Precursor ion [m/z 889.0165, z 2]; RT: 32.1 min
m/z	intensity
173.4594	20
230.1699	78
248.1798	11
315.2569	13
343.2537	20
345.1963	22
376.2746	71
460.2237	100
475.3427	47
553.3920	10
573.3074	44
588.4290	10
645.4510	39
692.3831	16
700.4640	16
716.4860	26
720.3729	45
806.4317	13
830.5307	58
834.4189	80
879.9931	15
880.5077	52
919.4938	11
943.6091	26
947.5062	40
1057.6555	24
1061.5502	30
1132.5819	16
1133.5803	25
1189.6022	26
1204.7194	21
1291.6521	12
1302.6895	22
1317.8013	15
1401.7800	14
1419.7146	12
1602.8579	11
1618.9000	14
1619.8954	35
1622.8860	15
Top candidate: (+229.16)-DDLFNINAGIVK(+229.16)
Estimated probability: 0.99
Runners-up: none found
Modifications: a TMT 6/10/11-plex tag on the N-terminus and a TMT 6/10/11-plex tag on K12; Molecular formula: C75[13C]8H135N17[15N]2O23; Theoretical neutral mass: 1776.0187 Da; Precursor mass error: -0.2 ppm; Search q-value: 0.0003; Measured neutral mass: 1776.018 Da; Residues the ladder does not order: none
Peak annotations: intact tag (230.1699), b1 (345.1963), y1 (376.2746), b2 (460.2237), y2 (475.3427), b3 (573.3074), y3 (588.4290), y4 (645.4510), a4 (692.3831), y5 (716.4860), b4 (720.3729), y6 (830.5307), b5 (834.4189), precursor-NH3++ (880.5077), y7 (943.6091), b6 (947.5062), y8 (1057.6555), b7 (1061.5502), b8 (1132.5819), b9 (1189.6022), y9 (1204.7194), b10 (1302.6895), y10 (1317.8013)

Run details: The sample is from Arabidopsis thaliana. Sample conditions: material: seedling. Digestion of the proteins employed trypsin. Instrument and fragmentation method: Q Exactive, HCD.